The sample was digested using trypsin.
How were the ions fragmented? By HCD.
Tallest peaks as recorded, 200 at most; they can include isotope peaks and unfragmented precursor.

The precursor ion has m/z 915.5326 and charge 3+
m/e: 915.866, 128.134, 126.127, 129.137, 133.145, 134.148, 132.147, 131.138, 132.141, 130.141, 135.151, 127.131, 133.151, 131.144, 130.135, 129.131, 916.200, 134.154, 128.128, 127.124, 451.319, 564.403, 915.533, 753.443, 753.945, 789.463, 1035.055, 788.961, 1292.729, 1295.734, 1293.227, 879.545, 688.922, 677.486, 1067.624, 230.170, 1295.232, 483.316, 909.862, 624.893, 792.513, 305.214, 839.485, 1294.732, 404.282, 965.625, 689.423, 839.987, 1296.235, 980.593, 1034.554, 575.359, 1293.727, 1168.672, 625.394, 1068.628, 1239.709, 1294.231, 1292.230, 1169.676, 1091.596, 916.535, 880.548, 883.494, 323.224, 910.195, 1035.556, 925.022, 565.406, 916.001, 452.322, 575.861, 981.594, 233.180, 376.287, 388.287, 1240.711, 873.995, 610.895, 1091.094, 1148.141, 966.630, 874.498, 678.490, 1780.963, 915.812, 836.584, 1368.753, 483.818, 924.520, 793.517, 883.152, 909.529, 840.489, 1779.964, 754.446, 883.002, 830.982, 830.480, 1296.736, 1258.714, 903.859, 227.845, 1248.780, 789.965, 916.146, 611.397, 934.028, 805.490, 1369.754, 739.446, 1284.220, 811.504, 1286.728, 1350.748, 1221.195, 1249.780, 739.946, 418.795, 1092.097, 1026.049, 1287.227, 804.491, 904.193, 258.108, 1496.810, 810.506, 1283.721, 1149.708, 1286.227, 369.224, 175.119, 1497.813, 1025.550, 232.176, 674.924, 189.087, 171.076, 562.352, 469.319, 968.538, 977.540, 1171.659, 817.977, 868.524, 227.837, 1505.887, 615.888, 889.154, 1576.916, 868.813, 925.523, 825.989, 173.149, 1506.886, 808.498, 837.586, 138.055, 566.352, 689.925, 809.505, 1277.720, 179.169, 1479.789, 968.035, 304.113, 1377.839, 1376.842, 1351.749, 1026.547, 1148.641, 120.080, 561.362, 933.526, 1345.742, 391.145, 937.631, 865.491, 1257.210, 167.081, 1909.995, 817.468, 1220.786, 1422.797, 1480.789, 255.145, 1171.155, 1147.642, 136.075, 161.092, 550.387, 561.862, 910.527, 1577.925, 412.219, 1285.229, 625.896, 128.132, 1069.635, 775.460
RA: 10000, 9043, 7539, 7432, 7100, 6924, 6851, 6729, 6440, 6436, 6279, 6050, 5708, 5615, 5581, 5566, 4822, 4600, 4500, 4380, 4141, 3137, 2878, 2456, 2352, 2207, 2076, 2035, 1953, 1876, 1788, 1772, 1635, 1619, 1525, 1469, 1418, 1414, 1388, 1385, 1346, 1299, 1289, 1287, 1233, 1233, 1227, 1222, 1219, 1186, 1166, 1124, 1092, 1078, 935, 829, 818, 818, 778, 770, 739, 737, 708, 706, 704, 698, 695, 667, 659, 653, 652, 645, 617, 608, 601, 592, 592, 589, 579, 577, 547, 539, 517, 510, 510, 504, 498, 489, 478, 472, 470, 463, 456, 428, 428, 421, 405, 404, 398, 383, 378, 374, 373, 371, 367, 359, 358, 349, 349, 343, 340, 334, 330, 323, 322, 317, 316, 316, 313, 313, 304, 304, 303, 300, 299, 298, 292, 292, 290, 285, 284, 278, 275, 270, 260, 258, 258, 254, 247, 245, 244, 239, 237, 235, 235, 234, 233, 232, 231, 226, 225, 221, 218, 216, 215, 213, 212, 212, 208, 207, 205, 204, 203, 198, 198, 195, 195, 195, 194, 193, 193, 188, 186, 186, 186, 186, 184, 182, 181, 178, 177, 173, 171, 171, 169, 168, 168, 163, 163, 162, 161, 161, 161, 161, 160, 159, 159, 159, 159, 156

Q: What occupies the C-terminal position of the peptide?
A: Residue: lysine (K).

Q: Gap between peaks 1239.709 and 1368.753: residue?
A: The spacing comes out at 129.044. That corresponds to glutamate (E), residue mass 129.043.

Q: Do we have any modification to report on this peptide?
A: Yes. What should be reported: a TMTpro tag on the N-terminus, a TMTpro tag on K2 and a TMTpro tag on K17.

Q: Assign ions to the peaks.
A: 451.319 = y1 | 564.403 = y2 | 677.486 = y3 | 792.513 = y4 | 879.545 = y5 | 980.593 = y6 | 1067.624 = y7 | 1168.672 = y8 | 1239.709 = y9 | 1368.753 = y10 | 1496.810 = y11 | 1779.964 = y14 | 1171.155 = y16++ | 404.282 = b1 | 836.584 = b2 | 418.795 = b2++ | 965.625 = b3 | 483.316 = b3++ | 1149.708 = b5 | 575.359 = b5++ | 1248.780 = b6 | 624.893 = b6++ | 1376.842 = b7 | 688.922 = b7++ | 1505.887 = b8 | 753.443 = b8++ | 1576.916 = b9 | 788.961 = b9++ | 839.485 = b10++ | 883.002 = b11++ | 933.526 = b12++ | 1034.554 = b14++ | 1091.094 = b15++ | 1147.642 = b16++ | 1350.748 = y10-H2O | 1479.789 = y11-NH3 | 566.352 = b5-H2O++ | 615.888 = b6-H2O++ | 830.480 = b10-H2O++ | 873.995 = b11-H2O++ | 924.520 = b12-H2O++ | 968.035 = b13-H2O++ | 1025.550 = b14-H2O++ | 376.287 = a1 | 937.631 = a3 | 1220.786 = a6 | 909.529 = precursor-H2O+++ | 909.862 = precursor-NH3+++ | 915.533 = precursor+++ | 161.092 = internal-TS-CO | 171.076 = internal-TS-H2O | 189.087 = internal-TS | 258.108 = internal-QE | 304.113 = internal-TSD | 391.145 = internal-STSD | 412.219 = internal-PSVQ | 562.352 = internal-K(tmtpro)E | 305.214 = intact tag | 126.127 = reporter ion | 127.124 = reporter ion | 127.131 = reporter ion | 128.128 = reporter ion | 128.132 = reporter ion | 128.134 = reporter ion | 129.131 = reporter ion | 129.137 = reporter ion | 130.135 = reporter ion | 130.141 = reporter ion | 131.138 = reporter ion | 131.144 = reporter ion | 132.141 = reporter ion | 132.147 = reporter ion | 133.145 = reporter ion | 133.151 = reporter ion | 134.148 = reporter ion | 134.154 = reporter ion | 135.151 = reporter ion | 452.322 = y1 isotope | 483.818 = b3++ isotope | 565.406 = y2 isotope | 575.861 = b5++ isotope | 625.394 = b6++ isotope | 625.896 = b6++ 2nd isotope | 678.490 = y3 isotope | 689.423 = b7++ isotope | 689.925 = b7++ 2nd isotope | 753.945 = b8++ isotope | 754.446 = b8++ 2nd isotope | 789.463 = b9++ isotope | 789.965 = b9++ 2nd isotope | 793.517 = y4 isotope | 830.982 = b10-H2O++ isotope | 837.586 = b2 isotope | 839.987 = b10++ isotope | 840.489 = b10++ 2nd isotope | 874.498 = b11-H2O++ isotope | 880.548 = y5 isotope | 910.195 = precursor-NH3+++ isotope | 910.527 = precursor-NH3+++ 2nd isotope | 925.022 = b12-H2O++ isotope | 925.523 = b12-H2O++ 2nd isotope | 934.028 = b12++ isotope | 966.630 = b3 isotope | 968.538 = b13-H2O++ isotope | 981.594 = y6 isotope | 1026.049 = b14-H2O++ isotope | 1026.547 = b14-H2O++ 2nd isotope | 1035.055 = b14++ isotope | 1035.556 = b14++ 2nd isotope | 1068.628 = y7 isotope | 1069.635 = y7 2nd isotope | 1091.596 = b15++ isotope | 1092.097 = b15++ 2nd isotope | 1169.676 = y8 isotope | 1171.659 = y16++ isotope | 1240.711 = y9 isotope | 1249.780 = b6 isotope | 1351.749 = y10-H2O isotope | 1369.754 = y10 isotope | 1377.839 = b7 isotope | 1480.789 = y11-NH3 isotope | 1497.813 = y11 isotope | 1506.886 = b8 isotope | 1577.925 = b9 isotope | 1780.963 = y14 isotope

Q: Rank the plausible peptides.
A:
- (tmtpro)-VK(tmtpro)EPSVQEATSTSDILK(tmtpro)	0.99

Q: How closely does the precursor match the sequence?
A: The deviation from the calculated m/z of 915.5336 is -1.1 ppm.

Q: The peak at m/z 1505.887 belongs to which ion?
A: That peak, m/z 1505.887, is b8: the first 8 residues (VKEPSVQE), charge 1+.